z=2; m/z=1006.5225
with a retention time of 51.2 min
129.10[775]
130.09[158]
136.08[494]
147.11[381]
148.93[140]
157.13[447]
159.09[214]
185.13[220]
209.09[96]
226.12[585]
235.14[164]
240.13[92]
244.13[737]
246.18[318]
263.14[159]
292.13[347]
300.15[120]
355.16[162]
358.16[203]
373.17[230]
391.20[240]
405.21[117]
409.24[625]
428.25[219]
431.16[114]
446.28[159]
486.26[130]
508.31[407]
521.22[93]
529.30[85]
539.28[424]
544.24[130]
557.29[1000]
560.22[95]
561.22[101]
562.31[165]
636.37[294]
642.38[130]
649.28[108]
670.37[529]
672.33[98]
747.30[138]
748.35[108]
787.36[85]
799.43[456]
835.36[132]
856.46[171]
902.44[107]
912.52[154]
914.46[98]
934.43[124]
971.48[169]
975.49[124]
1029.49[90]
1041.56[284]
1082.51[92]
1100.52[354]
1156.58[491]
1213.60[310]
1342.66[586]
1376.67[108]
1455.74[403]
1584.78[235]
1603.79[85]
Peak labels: y1-H2O+ 129.10 | y1-NH3+ 130.09 | Imm-Y 136.08 | y1+ 147.11 | a2+ 157.13 | Imm-W 159.09 | b2+ 185.13 | int(VY-CO) 235.14 | int(DK) 244.13 | y2+ 246.18 | int(VY) 263.14 | int(YQ) 292.13 | b3+ 300.15 | int(DKE-H2O) 355.16 | int(DEI) 358.16 | int(DKE) 373.17 | int(YQV) 391.20 | int(IYQ) 405.21 | y3+ 409.24 | b4+ 428.25 | int(WDE) 431.16 | int(IDKE) 486.26 | y4+ 508.31 | int(DEIY) 521.22 | a5+ 529.30 | b5-H2O+ 539.28 | int(ELWD) 544.24 | b5+ 557.29 | y5+ 636.37 | a6+ 642.38 | b6+ 670.37 | y6+ 799.43 | b7+ 856.46 | y7+ 912.52 | y14++ 914.46 | b8+ 971.48 | y8+ 1041.56 | b9-H2O+ 1082.51 | b9+ 1100.52 | y9+ 1156.58 | b10+ 1213.60 | y10+ 1342.66 | b11+ 1376.67 | y11+ 1455.74 | y12+ 1584.78 | b13+ 1603.79
Top candidate: AIDKELWDEIYQVYVK
Confidence in the match: almost certain
Modifications: none
Monoisotopic mass: 2011.0302 Da
Precursor mass error: +0.1 ppm
Share of listed intensity explained: 84%
Cleavages seen: 14 of 15
Observed mass: 2011.030 Da
Stretches of unproven order: A1-I2

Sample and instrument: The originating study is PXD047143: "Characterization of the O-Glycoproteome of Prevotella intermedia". Taxon: Prevotella intermedia ATCC 25611 = DSM 20706. The sample: strain: ATCC 25611. Digestion protease: trypsin. Acquisition instrument: Orbitrap Fusion Lumos.